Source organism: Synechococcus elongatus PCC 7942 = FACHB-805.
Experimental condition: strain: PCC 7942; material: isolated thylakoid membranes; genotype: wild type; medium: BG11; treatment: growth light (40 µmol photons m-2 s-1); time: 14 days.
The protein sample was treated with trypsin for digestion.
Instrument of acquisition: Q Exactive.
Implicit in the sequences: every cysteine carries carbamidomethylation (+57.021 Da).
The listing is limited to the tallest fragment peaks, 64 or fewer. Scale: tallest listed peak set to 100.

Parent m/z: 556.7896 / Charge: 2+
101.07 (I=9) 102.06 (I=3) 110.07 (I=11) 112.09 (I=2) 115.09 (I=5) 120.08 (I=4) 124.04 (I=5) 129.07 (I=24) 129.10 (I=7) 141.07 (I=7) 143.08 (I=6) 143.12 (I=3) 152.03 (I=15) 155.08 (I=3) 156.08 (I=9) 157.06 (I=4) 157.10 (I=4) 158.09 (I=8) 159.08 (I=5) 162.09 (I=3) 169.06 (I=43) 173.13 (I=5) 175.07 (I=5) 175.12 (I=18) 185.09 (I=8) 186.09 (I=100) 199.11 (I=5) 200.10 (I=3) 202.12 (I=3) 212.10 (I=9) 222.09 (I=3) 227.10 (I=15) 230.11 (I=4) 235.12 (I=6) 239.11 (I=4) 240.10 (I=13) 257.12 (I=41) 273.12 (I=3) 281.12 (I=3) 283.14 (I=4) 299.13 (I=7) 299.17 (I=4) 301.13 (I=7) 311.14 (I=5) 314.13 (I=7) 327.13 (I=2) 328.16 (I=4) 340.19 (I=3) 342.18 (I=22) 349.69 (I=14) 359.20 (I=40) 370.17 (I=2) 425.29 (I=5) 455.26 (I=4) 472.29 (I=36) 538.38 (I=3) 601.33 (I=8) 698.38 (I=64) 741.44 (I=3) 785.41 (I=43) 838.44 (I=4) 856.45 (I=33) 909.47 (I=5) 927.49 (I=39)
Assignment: GQAASPEIPSR
Confidence: 99%
PTMs: none
Explained intensity: 81%
Cleavages seen: 8 of 10
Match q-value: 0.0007
Order not shown by the fragments: G1-Q2, P9-S10
Peak assignments:
- 101.07: immonium Q
- 102.06: immonium E
- 112.09: immonium R-NH3
- 115.09: internal-AA-CO
- 141.07: internal-AS-H2O
- 143.08: internal-AA
- 157.10: internal-SP-CO
- 158.09: a2
- 159.08: internal-AS
- 169.06: b2-NH3
- 175.12: y1
- 185.09: internal-SP
- 186.09: b2
- 199.11: internal-PE-CO
- 200.10: internal-QA
- 212.10: internal-AAS-H2O
- 227.10: internal-PE
- 230.11: internal-AAS
- 239.11: b3-H2O
- 240.10: b3-NH3
- 257.12: b3
- 311.14: b4-NH3
- 314.13: internal-SPE
- 328.16: b4
- 340.19: internal-PEI
- 342.18: y3-NH3
- 349.69: y6 2+
- 359.20: y3
- 455.26: y4-NH3
- 472.29: y4
- 601.33: y5
- 698.38: y6
- 785.41: y7
- 838.44: y8-H2O
- 856.45: y8
- 909.47: y9-H2O
- 927.49: y9